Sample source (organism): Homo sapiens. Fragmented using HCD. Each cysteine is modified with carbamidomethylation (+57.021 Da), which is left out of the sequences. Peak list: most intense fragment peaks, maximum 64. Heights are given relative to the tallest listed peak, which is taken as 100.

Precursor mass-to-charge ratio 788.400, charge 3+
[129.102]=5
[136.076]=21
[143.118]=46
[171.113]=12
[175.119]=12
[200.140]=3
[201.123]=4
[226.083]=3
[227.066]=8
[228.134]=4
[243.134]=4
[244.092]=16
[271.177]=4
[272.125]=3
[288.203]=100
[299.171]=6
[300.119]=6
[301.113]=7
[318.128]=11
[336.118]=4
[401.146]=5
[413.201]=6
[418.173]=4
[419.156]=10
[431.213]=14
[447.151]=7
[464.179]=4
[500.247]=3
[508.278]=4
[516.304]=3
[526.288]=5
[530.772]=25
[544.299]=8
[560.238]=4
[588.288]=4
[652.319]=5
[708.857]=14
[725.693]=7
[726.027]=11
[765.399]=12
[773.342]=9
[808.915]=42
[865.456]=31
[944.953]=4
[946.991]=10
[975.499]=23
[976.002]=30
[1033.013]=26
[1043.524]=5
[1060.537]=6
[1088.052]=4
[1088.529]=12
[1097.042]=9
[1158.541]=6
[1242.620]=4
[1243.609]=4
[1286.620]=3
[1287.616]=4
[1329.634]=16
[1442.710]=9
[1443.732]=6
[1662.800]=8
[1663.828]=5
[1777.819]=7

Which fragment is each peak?
ion	m/z
y2	288.203
a2	143.118
y14^2	808.915
y15^2	865.456
y17^2 iso1	976.002
y18^2	1033.013
y9^2	530.772
y17^2	975.499
imm(Y)	136.076
internal QD	244.092
y12^2	708.857
b2	171.113
y1	175.119
y19-17^2	1088.529
y13^2	765.399
y16^2	946.991
y19^2	1097.042
internal QDG	301.113
b3	299.171
y9	1060.537
y10-17	1158.541
y11^2	652.319
a3	271.177
internal LS	201.123
internal DGY	336.118
y10^2	588.288
b12-17 iso1	1287.616
internal QDGY	464.179
internal VRED	500.247
b12-17	1286.620

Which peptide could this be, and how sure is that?
GIQDGYLSLLQDSGEVREDLR
Confidence in the match: very strong

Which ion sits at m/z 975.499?
m/z: 975.499 | Ion: y17^2 | Description: the last 17 residues (GYLSLLQDSGEVREDLR), charge 2+

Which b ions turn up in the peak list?
b2 and b3.

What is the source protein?
Eukaryotic translation initiation factor 5A-1 (EIF5A, P63241), residues 93 to 113.

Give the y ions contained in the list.
y1, y2, y9, y10, y11, y12, y13, y14, y15, y16, y17, y18 and y19.